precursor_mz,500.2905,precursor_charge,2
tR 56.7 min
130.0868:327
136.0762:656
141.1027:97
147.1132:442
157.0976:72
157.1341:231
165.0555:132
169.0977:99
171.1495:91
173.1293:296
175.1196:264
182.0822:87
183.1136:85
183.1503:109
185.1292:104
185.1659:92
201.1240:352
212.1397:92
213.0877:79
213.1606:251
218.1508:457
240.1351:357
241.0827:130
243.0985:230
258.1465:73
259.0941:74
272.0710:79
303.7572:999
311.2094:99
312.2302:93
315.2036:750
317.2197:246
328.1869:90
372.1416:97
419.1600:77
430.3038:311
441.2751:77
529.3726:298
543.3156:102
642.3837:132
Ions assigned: 218.15 [y2], 147.11 [y1], 201.12 [y2-NH3], 130.09 [y1-NH3], 430.30 [y4], 529.37 [y5], 317.22 [y3], 243.10 [b2], 372.14 [b3], 312.23 [int VVL], 328.19 [int EVV], 441.28 [int EVVL]
Peptide: [Acetyl]-AEEVVLVAK (0.99)
Monoisotopic mass: 998.5648 Da | Matched intensity: 35% | Bonds covered: 7 of 8 | Protein match: Interleukin 20 receptor subunit beta (IL20RB, F6WFB5) | Residues: 2-10 | Precursor neutral mass: 998.566 Da | Stretches of unproven order: A1-E2

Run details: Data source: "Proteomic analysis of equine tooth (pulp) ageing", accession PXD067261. The sample analysed here came from Equus caballus. Label-free proteomics of horse cheek tooth dental pulp to characterise protein changes with ageing and dental disease. Teeth came from mature adult, old healthy and diseased (apical infection) horses, with old healthy teeth as age-matched controls for disease. Experimental condition: material: dental pulp of cheek tooth; extract: guanidine hydrochloride extract. Enzyme: trypsin. The data come from Q Exactive HF.